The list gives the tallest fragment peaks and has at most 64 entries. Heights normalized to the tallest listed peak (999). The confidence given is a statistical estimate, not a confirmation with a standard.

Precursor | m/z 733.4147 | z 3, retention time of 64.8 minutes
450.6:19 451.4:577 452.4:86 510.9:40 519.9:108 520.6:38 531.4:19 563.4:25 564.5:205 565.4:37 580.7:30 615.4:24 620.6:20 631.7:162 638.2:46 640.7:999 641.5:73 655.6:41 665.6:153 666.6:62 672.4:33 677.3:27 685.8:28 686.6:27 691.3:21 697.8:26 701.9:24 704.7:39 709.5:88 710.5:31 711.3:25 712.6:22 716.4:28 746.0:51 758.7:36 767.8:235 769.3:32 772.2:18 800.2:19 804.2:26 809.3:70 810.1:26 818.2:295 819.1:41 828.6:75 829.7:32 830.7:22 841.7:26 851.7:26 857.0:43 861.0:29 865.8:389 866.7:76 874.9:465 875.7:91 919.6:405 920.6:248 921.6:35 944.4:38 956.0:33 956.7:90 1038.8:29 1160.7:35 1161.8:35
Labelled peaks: 451.4 = y1 +K[+304.2071], 564.5 = y2 +I, 665.6 = y3 +T, 828.6 = y4 +Y, 1038.8 = y6 +PL, 519.9 = y6²⁺, 640.7 = y9²⁺ +PGS, 709.5 = b7, 919.6 = b9 +PI, 1160.7 = b12 +PGS, 767.8 = b15²⁺ +PLY, 818.2 = b16²⁺ +T, 874.9 = b17²⁺ +I, 631.7 = y9-H2O²⁺, 865.8 = b17-H2O²⁺, 452.4 = y1 iso1, 565.4 = y2 iso1, 666.6 = y3 iso1, 710.5 = b7 iso1, 829.7 = y4 iso1, 920.6 = b9 iso1
Assignment: GHVTQDAPIPGSPLYTIK[+304.2071]
Match confidence: 99%
Also possible: none close
Modified residues: a TMTpro tag on K18 | Error: +7.1 ppm | Matched intensity: 75% | Bonds covered: 7 of 17 | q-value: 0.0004 | Residues the ladder does not order: G1-A7, P8-I9, P10-S12, P13-L14

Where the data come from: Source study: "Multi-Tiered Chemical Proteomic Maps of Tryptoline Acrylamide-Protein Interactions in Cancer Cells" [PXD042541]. Derived from Homo sapiens. The protein sample was treated with trypsin for digestion. Fragmentation type: CID. MS2 resolution: low (0.5 m/z tolerance).